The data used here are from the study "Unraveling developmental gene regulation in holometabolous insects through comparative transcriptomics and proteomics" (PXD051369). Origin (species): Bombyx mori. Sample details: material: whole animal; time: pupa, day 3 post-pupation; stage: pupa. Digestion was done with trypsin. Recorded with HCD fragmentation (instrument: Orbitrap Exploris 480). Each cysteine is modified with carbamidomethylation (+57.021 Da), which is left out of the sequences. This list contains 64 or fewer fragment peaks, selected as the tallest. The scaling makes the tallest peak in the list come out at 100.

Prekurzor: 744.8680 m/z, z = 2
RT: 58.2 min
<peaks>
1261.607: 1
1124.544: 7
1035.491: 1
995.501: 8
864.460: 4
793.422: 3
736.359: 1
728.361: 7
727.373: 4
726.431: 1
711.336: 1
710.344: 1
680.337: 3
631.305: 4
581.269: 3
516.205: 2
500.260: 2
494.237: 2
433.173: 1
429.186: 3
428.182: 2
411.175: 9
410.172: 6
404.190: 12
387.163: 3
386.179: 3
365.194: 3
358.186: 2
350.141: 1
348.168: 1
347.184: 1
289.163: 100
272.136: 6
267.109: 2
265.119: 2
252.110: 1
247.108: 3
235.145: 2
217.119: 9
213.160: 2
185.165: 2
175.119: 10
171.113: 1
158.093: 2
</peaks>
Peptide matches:
* LNHEMALVGYGER [99%]
Modified residues: none | Formula: C64H101N19O20S | Calculated monoisotopic mass: 1487.7191 Da | Mass error: +1.6 ppm | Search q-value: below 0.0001 | Protein: Cathepsin L like protein (catL-like, B5BSX3) | Taxon: Bombyx mori | Observed mass: 1487.721 Da
Labelled peaks:
158.093 y(1)-NH3
175.119 y(1)
347.184 b(3)-H2O
348.168 b(3)-NH3
365.194 b(3)
494.237 b(4)
581.269 y(5)
631.305 y(11)++
680.337 y(6)
736.359 prec-NH3++
793.422 y(7)
864.460 y(8)
995.501 y(9)
1124.544 y(10)
1261.607 y(11)